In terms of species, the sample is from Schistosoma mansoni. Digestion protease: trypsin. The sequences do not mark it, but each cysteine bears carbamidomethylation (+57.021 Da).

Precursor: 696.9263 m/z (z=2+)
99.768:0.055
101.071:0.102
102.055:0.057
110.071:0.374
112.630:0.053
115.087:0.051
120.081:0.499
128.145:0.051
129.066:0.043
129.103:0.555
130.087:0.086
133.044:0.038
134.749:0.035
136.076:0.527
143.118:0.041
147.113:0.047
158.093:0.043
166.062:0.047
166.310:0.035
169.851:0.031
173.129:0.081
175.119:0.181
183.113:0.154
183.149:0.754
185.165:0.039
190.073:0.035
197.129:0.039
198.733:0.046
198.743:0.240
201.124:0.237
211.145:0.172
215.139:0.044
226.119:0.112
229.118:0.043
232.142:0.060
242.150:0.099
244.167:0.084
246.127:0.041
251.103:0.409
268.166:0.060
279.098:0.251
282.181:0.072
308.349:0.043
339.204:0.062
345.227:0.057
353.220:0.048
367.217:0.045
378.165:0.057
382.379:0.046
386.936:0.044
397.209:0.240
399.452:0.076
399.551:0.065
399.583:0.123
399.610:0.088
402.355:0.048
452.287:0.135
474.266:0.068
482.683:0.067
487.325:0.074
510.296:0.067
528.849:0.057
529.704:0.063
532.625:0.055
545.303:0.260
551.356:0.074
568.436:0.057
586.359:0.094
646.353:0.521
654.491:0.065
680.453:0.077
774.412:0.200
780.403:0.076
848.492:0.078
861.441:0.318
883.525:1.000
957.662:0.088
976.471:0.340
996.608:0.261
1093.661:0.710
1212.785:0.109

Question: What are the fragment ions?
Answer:
  147.113 y1 +K
  487.325 y4 +LQV
  883.525 y8
  996.608 y9 +I
  1093.661 y10 +P
  201.124 b2 +LS
  129.103 y1-H2O
  130.087 y1-NH3
  183.113 b2-H2O
  282.181 b3-H2O
  173.129 a2
  268.166 internal-PIG
  397.209 internal-PIGE
  452.287 internal-PILQ
  551.356 internal-PILQV
  101.071 imm. Q
  102.055 imm. E

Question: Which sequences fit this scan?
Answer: LSVPIGEPILQVK
Confidence in the match: 0.99
Close rivals: none